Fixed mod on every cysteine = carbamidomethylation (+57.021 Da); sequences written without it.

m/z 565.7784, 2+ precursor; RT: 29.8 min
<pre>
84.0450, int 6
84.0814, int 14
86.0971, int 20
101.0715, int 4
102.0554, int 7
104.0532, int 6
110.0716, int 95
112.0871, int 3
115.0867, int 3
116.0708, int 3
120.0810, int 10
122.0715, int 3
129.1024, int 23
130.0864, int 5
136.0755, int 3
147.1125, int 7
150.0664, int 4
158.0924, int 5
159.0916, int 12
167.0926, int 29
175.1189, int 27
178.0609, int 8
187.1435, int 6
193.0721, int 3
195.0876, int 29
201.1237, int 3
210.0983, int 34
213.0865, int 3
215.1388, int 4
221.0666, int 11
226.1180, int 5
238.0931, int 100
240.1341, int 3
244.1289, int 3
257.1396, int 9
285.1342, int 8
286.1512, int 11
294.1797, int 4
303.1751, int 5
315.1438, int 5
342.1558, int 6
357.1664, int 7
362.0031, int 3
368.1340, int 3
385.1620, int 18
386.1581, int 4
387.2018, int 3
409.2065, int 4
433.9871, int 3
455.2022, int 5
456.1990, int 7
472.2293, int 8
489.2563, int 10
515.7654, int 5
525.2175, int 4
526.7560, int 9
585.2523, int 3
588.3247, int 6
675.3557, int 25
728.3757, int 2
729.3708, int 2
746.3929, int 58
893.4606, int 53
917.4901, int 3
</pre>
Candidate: (carb)-GHFASVWQR - almost certain
Molecular formula: C51H71N17O13 | Monoisotopic mass: 1129.5417 Da | Precursor mass error: +0.5 ppm | Matched intensity: 68% | Bonds covered: 8 of 8 | From protein: Aspartyl/asparaginyl beta-hydroxylase (ASPH, Q12797) | Residues: 554-562 | Species: Homo sapiens | Stretches of unproven order: none
Explained peaks:
238.0931 b2
110.0716 immonium H
746.3929 y6
893.4606 y7
210.0983 a2
175.1189 y1
675.3557 y5
385.1620 b3
159.0916 immonium W
286.1512 y2-NH3
120.0810 immonium F
489.2563 y3
257.1396 int(HF-CO)
285.1342 int(HF)
472.2293 y3-NH3
456.1990 b4
357.1664 a3
588.3247 y4
84.0450 immonium Q-NH3
515.7654 y8(2+)
303.1751 y2
315.1438 int(WQ)
158.0924 y1-NH3
525.2175 b5-H2O
101.0715 immonium Q
112.0871 immonium R-NH3
729.3708 y6-NH3

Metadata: This sample is of Homo sapiens origin. Recorded for this sample: material: lung tissue; clinical group: lung squamous cell carcinoma tumor; method: label-free LC-MS/MS, Q Exactive, basic reversed-phase fractionation; fraction: bRPLC fraction 01. Proteolysis: trypsin. Fragmentation by HCD.